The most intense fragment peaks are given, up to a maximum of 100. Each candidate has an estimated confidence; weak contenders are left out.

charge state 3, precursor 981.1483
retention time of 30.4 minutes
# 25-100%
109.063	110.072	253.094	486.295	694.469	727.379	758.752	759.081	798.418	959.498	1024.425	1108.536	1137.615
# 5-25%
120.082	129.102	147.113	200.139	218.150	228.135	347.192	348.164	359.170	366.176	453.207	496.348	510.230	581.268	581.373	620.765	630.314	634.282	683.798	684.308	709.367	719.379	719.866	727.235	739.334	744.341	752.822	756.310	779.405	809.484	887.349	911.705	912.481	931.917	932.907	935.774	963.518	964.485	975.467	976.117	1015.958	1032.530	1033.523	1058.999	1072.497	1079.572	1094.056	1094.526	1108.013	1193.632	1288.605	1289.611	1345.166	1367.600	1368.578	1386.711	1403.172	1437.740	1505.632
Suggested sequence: HDLSSTDMHPFVHPFNPAIAPPWEAK (0.99)
Formula: C136H193N35O37S | Precursor mass error: +7.2 ppm | Share of listed intensity explained: 59% | Observed mass: 2940.423 Da
Ion assignments:
  110.07 immonium H
  120.08 immonium F
  129.10 y1-H2O
  147.11 y1
  200.14 y2-H2O
  218.15 y2
  253.09 b2
  347.19 y3
  348.16 b3-H2O
  359.17 internal PFN
  366.18 b3
  453.21 b4
  510.23 internal PPWE
  581.27 internal PPWEA
  630.31 y5
  684.31 b12^2+
  709.37 y6-H2O
  719.38 y13^2+
  727.38 y6
  752.82 b13^2+
  756.31 b7
  779.41 y14-NH3^2+
  798.42 y7
  887.35 b8
  931.92 b16^2+
  959.50 y17^2+
  975.47 precursor-NH3^3+
  1015.96 b18^2+
  1024.43 b9
  1072.50 b19^2+
  1079.57 y10
  1108.01 b20^2+
  1193.63 y11
  1288.61 y23^2+
  1289.61 b23-NH3^2+
  1345.17 y24^2+
  1367.60 b12
  1437.74 y13

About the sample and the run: Biological source: Acididesulfobacillus acetoxydans. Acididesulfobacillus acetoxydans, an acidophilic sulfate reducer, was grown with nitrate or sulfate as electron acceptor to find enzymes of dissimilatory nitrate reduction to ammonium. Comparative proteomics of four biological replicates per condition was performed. Recorded for this sample: strain: DSM 29876; material: cells; medium: anoxic basal medium with glycerol and yeast extract; time: mid-exponential phase; treatment: nitrate as electron acceptor (20 mM nitrate). Proteins were cut into peptides with trypsin. Fragmentation was carried out by HCD, with Orbitrap Exploris 480 as the instrument.